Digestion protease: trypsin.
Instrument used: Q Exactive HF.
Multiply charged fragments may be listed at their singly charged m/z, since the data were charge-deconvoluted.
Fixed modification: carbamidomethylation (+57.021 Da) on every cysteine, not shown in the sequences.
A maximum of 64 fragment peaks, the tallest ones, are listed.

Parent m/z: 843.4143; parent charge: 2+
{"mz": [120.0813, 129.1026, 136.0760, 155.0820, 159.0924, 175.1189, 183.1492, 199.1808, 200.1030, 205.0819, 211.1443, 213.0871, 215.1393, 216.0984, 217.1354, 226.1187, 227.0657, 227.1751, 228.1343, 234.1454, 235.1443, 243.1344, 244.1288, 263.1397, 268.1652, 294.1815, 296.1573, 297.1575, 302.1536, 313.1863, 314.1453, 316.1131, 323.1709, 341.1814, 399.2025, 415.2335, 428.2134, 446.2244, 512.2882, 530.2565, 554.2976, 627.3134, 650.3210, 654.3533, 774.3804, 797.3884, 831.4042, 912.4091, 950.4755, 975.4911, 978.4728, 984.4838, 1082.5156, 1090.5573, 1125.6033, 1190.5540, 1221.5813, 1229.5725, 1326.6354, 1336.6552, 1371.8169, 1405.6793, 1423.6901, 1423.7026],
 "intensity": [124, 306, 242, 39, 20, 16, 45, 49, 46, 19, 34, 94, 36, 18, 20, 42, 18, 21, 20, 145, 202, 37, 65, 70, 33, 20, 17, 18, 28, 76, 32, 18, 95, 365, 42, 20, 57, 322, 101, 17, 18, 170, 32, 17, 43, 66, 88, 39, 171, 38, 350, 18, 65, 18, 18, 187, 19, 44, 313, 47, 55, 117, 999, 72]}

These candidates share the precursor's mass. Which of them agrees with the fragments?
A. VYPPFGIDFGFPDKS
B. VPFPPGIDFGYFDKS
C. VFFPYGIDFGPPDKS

Result: A, VYPPFGIDFGFPDKS.

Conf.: very strong
Fragment annotation: 234.1454 = y2 +KS, 446.2244 = y4 +PD, 650.3210 = y6 +GF, 797.3884 = y7 +F, 912.4091 = y8 +D, 1082.5156 = y10 +GI, 1229.5725 = y11 +F, 1326.6354 = y12 +P, 1423.6901 = y13 +P, 263.1397 = b2 +VY, 428.2134 = y4-H2O, 1405.6793 = y13-H2O, 235.1443 = a2, 213.0871 = int. PD, 244.1288 = int. DK, 341.1814 = int. PDK, 399.2025 = int. PPFG, 415.2335 = int. PFGI, 512.2882 = int. PPFGI, 627.3134 = int. PPFGID, 120.0813 = imm(F), 136.0760 = imm(Y)